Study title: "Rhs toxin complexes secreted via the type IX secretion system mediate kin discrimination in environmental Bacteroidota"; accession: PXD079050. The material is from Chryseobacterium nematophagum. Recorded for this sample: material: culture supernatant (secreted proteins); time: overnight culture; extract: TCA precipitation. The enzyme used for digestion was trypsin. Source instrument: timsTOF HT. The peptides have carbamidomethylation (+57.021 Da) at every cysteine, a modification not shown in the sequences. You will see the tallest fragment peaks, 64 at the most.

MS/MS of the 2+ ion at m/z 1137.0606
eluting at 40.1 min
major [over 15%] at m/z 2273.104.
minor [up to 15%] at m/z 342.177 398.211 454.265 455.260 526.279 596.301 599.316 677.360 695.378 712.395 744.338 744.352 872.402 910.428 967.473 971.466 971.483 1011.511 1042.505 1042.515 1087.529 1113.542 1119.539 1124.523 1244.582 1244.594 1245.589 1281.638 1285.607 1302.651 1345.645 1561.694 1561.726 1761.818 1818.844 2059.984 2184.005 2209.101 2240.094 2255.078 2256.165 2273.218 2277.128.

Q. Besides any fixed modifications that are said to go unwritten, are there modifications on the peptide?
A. Yes, it carries oxidation on M16.

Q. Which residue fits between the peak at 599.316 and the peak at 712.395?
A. The step is 113.079; leucine or isoleucine (L/I) has residue mass 113.084 and matches it.

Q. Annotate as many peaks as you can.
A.
m/z 2273.104: precursor
m/z 872.402: y7
m/z 342.177: b3
m/z 2059.984: y19
m/z 1818.844: y17
m/z 712.395: b7
m/z 599.316: b6
m/z 526.279: y4
m/z 1761.818: y16
m/z 695.378: b7-17
m/z 1345.645: y12
m/z 398.211: y3
m/z 1011.511: b10-18
m/z 1561.694: y14
m/z 1245.589: y11 M+1
m/z 971.466: y8
m/z 1042.505: y9
m/z 455.260: b4
m/z 1244.582: y11
m/z 1113.542: y10
m/z 1281.638: y12-64
m/z 744.352: y6
m/z 1087.529: y20^2+
m/z 1285.607: b13-17

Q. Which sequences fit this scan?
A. VNQIGSLSETMAAVQM[Oxidation]AQHNK (0.99)